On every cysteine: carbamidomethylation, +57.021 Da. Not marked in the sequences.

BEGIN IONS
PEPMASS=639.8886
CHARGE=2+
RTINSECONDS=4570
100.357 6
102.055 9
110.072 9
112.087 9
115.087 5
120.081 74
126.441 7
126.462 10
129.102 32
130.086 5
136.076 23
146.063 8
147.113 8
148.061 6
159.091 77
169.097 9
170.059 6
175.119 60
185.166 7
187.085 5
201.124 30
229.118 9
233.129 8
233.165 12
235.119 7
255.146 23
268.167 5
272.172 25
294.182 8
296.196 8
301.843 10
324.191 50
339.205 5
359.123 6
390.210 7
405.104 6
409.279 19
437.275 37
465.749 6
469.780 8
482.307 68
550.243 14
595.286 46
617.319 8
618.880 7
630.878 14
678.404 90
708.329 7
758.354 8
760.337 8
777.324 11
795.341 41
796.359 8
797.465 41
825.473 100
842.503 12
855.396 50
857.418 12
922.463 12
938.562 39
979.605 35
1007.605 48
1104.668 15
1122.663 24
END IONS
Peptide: [Gln->pyro-Glu]-QLVLFGRPLPR (0.99)
Mods: cyclisation to pyroglutamate on the N-terminus
Error: +1.4 ppm
Explained intensity: 55%
Protein match: Uncharacterized protein (SMACR_07792, A0A8S8ZM22)
Residues: 4-14
Taxon: Sordaria macrospora
Precursor neutral mass: 1277.763 Da
Assignments:
y7-NH3 825.473
y6-NH3 678.404
F immonium 120.081
y4 482.307
y1 175.119
b3 324.191
b9 1007.605
b7 797.465
y8-NH3 938.562
b4 437.275
a9 979.605
y2 272.172
y2-NH3 255.146
a4 409.279
parent-H2O²⁺ 630.878
y7 842.503
R-NH3 immonium 112.087
y8-NH3²⁺ 469.780
a3 296.196

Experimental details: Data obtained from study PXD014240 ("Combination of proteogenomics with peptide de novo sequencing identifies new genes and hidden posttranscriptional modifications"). Biological source: Sordaria macrospora. Recorded for this sample: strain: R19027 (wild type); genotype: wild type; genome: PRJNA391581; material: mycelium; time: 7 days; medium: BMM liquid medium; method: trypsin digestion, pH 8. Proteins were digested with trypsin.